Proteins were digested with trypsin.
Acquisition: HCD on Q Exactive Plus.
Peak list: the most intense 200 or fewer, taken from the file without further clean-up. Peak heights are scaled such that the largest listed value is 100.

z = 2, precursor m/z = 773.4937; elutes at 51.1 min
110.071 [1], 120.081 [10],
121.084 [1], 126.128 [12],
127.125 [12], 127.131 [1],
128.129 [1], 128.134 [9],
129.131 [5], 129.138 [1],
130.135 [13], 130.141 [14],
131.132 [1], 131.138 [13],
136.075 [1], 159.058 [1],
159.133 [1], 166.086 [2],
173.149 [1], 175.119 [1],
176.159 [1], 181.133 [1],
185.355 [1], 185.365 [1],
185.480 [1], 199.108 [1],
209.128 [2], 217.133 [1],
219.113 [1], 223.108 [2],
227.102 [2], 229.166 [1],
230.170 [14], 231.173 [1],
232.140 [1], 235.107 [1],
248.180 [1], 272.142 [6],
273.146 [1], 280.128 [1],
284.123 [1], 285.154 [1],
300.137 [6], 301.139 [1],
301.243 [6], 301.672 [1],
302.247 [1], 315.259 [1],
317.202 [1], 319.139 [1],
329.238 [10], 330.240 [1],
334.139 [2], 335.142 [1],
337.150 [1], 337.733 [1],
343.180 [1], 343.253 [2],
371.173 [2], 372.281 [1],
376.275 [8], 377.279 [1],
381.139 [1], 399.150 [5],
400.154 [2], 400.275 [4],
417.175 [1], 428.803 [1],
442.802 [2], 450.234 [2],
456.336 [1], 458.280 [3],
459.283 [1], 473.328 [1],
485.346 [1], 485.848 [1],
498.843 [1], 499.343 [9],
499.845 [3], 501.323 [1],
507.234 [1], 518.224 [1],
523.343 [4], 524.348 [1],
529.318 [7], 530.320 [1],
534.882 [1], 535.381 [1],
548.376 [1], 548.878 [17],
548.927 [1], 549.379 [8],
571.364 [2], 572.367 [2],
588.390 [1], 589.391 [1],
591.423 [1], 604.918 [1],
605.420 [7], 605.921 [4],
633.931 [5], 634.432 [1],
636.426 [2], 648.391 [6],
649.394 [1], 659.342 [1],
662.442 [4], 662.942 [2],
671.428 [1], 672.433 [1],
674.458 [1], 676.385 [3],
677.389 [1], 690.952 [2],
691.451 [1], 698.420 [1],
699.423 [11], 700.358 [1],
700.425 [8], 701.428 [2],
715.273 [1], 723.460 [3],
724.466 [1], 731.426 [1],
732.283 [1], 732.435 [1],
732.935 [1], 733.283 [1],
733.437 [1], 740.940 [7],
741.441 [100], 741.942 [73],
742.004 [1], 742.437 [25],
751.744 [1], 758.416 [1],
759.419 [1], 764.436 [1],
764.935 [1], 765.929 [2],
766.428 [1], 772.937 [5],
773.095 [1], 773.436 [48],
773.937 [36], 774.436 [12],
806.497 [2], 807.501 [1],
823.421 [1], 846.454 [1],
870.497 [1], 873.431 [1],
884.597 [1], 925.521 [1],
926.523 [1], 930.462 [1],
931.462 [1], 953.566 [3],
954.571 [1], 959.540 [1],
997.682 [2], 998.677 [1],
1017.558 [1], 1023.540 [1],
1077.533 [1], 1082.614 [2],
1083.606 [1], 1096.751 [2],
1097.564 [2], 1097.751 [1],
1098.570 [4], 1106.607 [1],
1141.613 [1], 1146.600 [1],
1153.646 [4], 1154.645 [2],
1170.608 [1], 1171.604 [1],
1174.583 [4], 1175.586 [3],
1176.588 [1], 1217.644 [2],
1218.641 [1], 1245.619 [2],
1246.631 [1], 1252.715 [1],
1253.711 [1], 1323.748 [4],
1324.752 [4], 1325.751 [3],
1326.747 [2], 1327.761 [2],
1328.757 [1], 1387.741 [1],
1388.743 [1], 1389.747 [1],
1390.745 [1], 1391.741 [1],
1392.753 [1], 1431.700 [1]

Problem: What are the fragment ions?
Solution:
- 166.086: y1
- 223.108: y2
- 280.128: y3
- 337.150: y4
- 450.234: y5
- 317.202: b1
- 674.458: b2
- 884.597: b4
- 997.682: b5
- 499.343: b5++
- 1096.751: b6
- 548.878: b6++
- 605.420: b7++
- 633.931: b8++
- 662.442: b9++
- 690.952: b10++
- 319.139: y4-H2O
- 120.081: immonium F
- 230.170: tag ion
- 126.128: reporter ion
- 127.125: reporter ion
- 127.131: reporter ion
- 128.129: reporter ion
- 128.134: reporter ion
- 129.131: reporter ion
- 129.138: reporter ion
- 130.135: reporter ion
- 130.141: reporter ion
- 131.132: reporter ion
- 131.138: reporter ion
- 121.084: immonium F isotope
- 231.173: tag ion isotope
- 499.845: b5++ isotope
- 549.379: b6++ isotope
- 605.921: b7++ isotope
- 634.432: b8++ isotope
- 662.942: b9++ isotope
- 691.451: b10++ isotope
- 998.677: b5 isotope
- 1097.751: b6 isotope

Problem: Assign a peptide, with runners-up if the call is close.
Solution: [TMT6plex]-SK[TMT6plex]PILVIGGGF (secure)

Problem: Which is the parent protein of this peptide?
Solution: CoB--CoM heterodisulfide reductase iron-sulfur subunit A family protein (DQK91_00235, A0A6P1ZKR0), residues 2 to 12.

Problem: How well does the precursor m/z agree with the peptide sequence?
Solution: Error +2.1 ppm vs. calculated m/z 773.4921.